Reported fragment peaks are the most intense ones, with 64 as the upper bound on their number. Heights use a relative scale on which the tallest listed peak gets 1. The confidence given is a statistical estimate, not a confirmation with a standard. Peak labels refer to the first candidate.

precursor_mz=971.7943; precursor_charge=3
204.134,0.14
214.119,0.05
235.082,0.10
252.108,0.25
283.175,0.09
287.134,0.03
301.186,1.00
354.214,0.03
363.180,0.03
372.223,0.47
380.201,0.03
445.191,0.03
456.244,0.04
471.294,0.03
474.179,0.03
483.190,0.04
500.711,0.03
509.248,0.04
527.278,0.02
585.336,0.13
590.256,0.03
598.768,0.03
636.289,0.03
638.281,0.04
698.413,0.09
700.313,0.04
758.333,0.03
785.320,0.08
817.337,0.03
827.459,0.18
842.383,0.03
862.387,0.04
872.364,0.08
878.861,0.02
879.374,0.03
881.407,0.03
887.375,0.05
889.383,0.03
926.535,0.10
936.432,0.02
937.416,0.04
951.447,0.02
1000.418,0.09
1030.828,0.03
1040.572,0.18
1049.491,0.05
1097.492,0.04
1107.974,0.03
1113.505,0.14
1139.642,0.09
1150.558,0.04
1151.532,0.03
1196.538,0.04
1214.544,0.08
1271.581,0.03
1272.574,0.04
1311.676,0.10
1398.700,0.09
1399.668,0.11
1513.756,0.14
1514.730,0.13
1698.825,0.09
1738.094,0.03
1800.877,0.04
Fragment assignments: 204.134 = y2, 301.186 = y3, 372.223 = y4, 471.294 = y5, 585.336 = y6, 698.413 = y7, 827.459 = y8, 926.535 = y9, 1040.572 = y10, 1139.642 = y11, 1311.676 = y13, 1398.700 = y14, 1513.756 = y15, 1698.825 = y17, 1399.668 = y26 2+, 252.108 = b2, 380.201 = b3, 509.248 = b4, 638.281 = b5, 785.320 = b6, 872.364 = b7, 1000.418 = b8, 500.711 = b8 2+, 1113.505 = b9, 1214.544 = b10, 1271.581 = b11, 636.289 = b11 2+, 700.313 = b12 2+, 887.375 = b16 2+, 1107.974 = b20 2+, 283.175 = y3-H2O, 354.214 = y4-H2O, 235.082 = b2-NH3, 363.180 = b3-NH3, 1196.538 = b10-H2O, 598.768 = b10-H2O 2+, 878.861 = b16-NH3 2+, 214.119 = int VN, 287.134 = int TGQ, 456.244 = int NVEI, 1272.574 = b11 isotope
Interpretation: NHKEEM[+15.9949]SQLTGQN[+0.9840]SGDVNVEINVAPGK isolated at M+1, probable
Explained intensity: 84%; Precursor neutral mass: 2912.361 Da (M+1 peak); Residues whose order the peaks leave open: G15-D16, G26-K27

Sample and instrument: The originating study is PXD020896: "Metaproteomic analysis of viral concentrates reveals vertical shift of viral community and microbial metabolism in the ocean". Seawater (100 L) filtered through 0.7 and 0.2 µm filters and concentrated by 10 kDa tangential flow filtration; proteins precipitated with TCA/acetone, trypsin-digested, fractionated by SCX and analysed by nano-LC on a Q Exactive using data-dependent HCD, label-free. Experimental condition: organism: marine metagenome; material: seawater viral concentrate; extract: exoproteins 10 kDa to 0.2 µm, TCA/acetone precipitated. Protease used: trypsin. Spectra were recorded on Q Exactive using HCD fragmentation.